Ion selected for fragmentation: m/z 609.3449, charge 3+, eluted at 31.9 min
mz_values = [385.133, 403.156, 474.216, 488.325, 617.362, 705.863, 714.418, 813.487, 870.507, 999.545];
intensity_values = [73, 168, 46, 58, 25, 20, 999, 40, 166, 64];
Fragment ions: -
Match: no peptide assigned

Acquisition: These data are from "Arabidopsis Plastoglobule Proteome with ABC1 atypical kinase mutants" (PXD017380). The sample derives from Arabidopsis thaliana. Recorded for this sample: strain: Col-0; time: 2.5 weeks growth; medium: soil, 16 hour photoperiod. Cleavage enzyme: trypsin. The instrument used was Q Exactive.